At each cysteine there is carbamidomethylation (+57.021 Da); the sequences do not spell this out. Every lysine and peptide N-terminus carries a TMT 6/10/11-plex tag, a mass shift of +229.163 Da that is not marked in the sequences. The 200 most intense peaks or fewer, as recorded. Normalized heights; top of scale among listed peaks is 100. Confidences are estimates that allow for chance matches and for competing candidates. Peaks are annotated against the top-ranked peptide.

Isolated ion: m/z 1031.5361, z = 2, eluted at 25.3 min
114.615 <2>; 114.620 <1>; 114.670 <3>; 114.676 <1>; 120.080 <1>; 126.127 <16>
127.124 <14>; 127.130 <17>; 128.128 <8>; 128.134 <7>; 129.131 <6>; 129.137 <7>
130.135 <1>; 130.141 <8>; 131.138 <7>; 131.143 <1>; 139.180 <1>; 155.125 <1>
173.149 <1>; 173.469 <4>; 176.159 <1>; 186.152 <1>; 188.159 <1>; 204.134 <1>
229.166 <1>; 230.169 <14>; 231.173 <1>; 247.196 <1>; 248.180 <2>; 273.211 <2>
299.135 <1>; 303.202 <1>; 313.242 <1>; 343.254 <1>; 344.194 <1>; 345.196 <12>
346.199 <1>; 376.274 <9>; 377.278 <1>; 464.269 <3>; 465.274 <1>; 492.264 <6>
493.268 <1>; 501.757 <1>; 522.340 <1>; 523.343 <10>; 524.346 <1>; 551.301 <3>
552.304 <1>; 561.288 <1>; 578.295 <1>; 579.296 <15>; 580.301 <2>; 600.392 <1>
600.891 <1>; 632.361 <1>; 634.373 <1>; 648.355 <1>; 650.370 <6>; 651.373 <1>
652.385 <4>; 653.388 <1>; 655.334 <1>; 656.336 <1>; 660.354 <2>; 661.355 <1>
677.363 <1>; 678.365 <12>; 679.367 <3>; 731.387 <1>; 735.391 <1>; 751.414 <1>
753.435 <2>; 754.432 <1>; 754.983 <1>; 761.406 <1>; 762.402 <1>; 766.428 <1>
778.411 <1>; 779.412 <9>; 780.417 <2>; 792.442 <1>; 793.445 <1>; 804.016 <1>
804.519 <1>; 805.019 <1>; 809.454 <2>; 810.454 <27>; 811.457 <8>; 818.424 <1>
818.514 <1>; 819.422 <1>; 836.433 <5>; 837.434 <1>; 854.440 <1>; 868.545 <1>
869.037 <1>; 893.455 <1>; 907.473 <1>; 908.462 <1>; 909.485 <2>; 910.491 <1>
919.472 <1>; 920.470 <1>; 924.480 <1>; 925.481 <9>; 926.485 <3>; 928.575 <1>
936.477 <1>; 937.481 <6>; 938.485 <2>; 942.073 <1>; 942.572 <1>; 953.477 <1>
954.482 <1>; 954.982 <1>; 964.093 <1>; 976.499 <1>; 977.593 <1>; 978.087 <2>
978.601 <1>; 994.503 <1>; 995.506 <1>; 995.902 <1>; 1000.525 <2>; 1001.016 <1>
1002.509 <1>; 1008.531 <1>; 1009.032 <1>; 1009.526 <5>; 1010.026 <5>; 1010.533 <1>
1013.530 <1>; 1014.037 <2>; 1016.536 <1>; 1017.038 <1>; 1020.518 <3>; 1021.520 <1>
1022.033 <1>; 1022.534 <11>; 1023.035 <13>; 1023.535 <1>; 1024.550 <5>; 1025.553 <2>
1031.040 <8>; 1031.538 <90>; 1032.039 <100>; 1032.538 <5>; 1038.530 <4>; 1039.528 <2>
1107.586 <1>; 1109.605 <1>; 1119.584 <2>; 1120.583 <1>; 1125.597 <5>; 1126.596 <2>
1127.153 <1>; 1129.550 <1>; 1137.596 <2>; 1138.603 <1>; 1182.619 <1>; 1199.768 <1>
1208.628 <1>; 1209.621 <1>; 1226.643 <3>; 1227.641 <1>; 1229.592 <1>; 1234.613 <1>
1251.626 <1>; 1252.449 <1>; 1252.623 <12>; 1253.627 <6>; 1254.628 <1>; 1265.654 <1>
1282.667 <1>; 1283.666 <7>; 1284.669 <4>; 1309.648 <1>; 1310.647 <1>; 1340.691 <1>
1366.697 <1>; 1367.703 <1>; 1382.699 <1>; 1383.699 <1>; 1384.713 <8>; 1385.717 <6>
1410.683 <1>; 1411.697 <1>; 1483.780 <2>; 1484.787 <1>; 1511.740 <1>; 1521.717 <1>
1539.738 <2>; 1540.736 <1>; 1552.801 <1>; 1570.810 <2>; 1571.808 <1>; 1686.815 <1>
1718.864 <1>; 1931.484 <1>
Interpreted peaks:
ion	m/z
y1 +K	376.27
y2 +F	523.34
y3 +E	652.39
y4 +T	753.44
y5 +G	810.45
y6 +D	925.48
y7 +V	1024.55
y8 +T	1125.60
y9 +T	1226.64
y10 +G	1283.67
y11 +T	1384.71
y12 +V	1483.78
y13 +S	1570.81
b1 +D	345.20
b2 +F	492.26
b3 +S	579.30
b4 +V	678.37
b5 +T	779.41
b6 +G	836.43
b7 +T	937.48
b8 +T	1038.53
b9 +V	1137.60
b10 +D	1252.62
b11 +G	1309.65
b12 +T	1410.68
b13 +E	1539.74
b14 +F	1686.82
y3-H2O	634.37
y5-H2O	792.44
y6-H2O	907.47
y6-NH3	908.46
y8-H2O	1107.59
y9-H2O	1208.63
y10-H2O	1265.65
y11-H2O	1366.70
y13-H2O	1552.80
b3-H2O	561.29
b4-H2O	660.35
b5-H2O	761.41
b6-H2O	818.42
b7-H2O	919.47
b8-H2O	1020.52
b9-H2O	1119.58
b10-H2O	1234.61
b13-H2O	1521.72
a2	464.27
a3	551.30
a4	650.37
a5	751.41
a7	909.49
a8	1010.53
a9	1109.61
a12	1382.70
a13	1511.74
precursor-H2O++	1022.53
precursor++	1031.54
Imm-F	120.08
tag ion	230.17
reporter ion	126.13
reporter ion	127.12
reporter ion	127.13
reporter ion	128.13
reporter ion	128.13
reporter ion	129.13
reporter ion	129.14
reporter ion	130.14
reporter ion	130.14
reporter ion	131.14
reporter ion	131.14
tag ion 13C	231.17
b1 13C	346.20
y1 13C	377.28
a2 13C	465.27
b2 13C	493.27
y2 13C	524.35
a3 13C	552.30
b3 13C	580.30
a4 13C	651.37
y3 13C	653.39
b4-H2O 13C	661.36
b4 13C	679.37
y4 13C	754.43
b5 13C	780.42
y5-H2O 13C	793.45
y5 13C	811.46
b6-H2O 13C	819.42
b6 13C	837.43
a7 13C	910.49
b7-H2O 13C	920.47
y6 13C	926.49
b7 13C	938.49
b8-H2O 13C	1021.52
precursor-H2O++ 13C	1023.04
precursor-H2O++ 13C2	1023.54
y7 13C	1025.55
precursor++ 13C	1032.04
precursor++ 13C2	1032.54
b8 13C	1039.53
b9-H2O 13C	1120.58
y8 13C	1126.60
b9 13C	1138.60
y9-H2O 13C	1209.62
y9 13C	1227.64
b10 13C	1253.63
b10 13C2	1254.63
y10 13C	1284.67
b11 13C	1310.65
y11-H2O 13C	1367.70
a12 13C	1383.70
y11 13C	1385.72
b12 13C	1411.70
y12 13C	1484.79
b13 13C	1540.74
y13 13C	1571.81
Putative IDs:
* DFSVTGTTVDGTEFK, probability 99%
Modifications: only the fixed ones | Molecular formula: C86[13C]8H146N18[15N]2O31 | Precursor error: -4.6 ppm | Explained intensity: 88% | Source protein: Putative woronin body protein (CTHT_0014000, G0S1L2) | Order not shown by the fragments: none

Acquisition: Sample organism: Thermochaetoides thermophila. Recorded for this sample: strain: CGMCC 3.17990; material: mycelium; medium: CCM medium; time: 3 days growth; temperature: 30, 50 and 55 °C mixed in one TMT set; fraction: 13. Cleavage enzyme: trypsin. Instrument: Q Exactive Plus, HCD.